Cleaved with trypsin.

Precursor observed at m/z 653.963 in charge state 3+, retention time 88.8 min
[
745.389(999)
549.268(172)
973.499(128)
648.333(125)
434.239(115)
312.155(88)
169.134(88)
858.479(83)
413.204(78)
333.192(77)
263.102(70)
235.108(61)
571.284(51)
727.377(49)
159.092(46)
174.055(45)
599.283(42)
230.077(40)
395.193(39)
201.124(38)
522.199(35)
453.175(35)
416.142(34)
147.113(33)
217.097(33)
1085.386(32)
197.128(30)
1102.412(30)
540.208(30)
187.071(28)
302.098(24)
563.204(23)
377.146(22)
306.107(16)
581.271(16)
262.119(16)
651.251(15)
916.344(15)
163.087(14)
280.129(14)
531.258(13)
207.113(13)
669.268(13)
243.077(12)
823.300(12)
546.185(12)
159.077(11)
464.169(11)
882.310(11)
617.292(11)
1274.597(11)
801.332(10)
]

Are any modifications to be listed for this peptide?
Yes. Modification(s): oxidation to kynurenine on W3.

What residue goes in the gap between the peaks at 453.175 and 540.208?
They sit 87.033 apart, and that matches serine (S) (residue mass 87.032).

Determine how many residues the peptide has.
Number of residues: 16.

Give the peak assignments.
y(1) 147.113, DA-CO internal 159.077, Imm-W 159.092, PV-CO internal 169.134, DA internal 187.071, PV internal 197.128, ND internal 230.077, a(2) 235.108, FN internal 262.119, b(2) 263.102, DAD internal 302.098, DW(+3.99) internal 306.107, PVD internal 312.155, y(2) 333.192, FND internal 377.146, PVDT internal 413.204, NDAD internal 416.142, y(3) 434.239, b(3) 453.175, b(4)-H2O 522.199, y(4)-H2O 531.258, b(4) 540.208, y(4) 549.268, y(10)-H2O^2 571.284, PVDTW internal 599.283, y(5) 648.333, b(5)-H2O 669.268, y(6)-H2O 727.377, y(6) 745.389, y(7) 858.479, b(7) 916.344, y(8) 973.499, b(9)-NH3 1085.386, b(9) 1102.412

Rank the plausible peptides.
FDW(+3.99)SFNDADLPVDTWK
P(correct): 90%